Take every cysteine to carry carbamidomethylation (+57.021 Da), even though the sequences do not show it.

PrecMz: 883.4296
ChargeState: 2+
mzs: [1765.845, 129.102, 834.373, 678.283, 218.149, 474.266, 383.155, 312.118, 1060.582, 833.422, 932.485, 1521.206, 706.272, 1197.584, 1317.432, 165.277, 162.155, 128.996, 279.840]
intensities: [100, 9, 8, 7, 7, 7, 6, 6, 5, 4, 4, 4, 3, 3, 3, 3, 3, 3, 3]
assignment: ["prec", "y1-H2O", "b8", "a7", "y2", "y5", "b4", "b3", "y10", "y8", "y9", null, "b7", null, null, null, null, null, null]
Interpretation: [Gln->pyro-Glu]-QAEAEGHKVMEVANAAK
Certainty: good
Other contenders: none in contention
Mods: cyclisation to pyroglutamate on the N-terminus
Calculated mass: 1764.8465 Da
Precursor error: -1.0 ppm
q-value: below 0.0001
Source protein: Ketol-acid reductoisomerase (NADP(+)) (ilvC, A0A060HPS6)
Organism: Nitrososphaera viennensis

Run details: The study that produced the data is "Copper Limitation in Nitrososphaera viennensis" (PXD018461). Sample origin: Nitrososphaera viennensis EN76. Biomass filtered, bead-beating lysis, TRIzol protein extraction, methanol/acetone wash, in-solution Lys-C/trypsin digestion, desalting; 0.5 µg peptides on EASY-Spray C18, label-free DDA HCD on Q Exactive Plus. Conditions of this sample: strain: EN76; material: cells; treatment: copper limitation (TETA chelator); time: 13 days; extract: TRIzol protein extract. Enzymatic digestion was performed using trypsin. Mass spectrometer: Q Exactive Plus. Note that fragments of known charge are reported as if singly charged.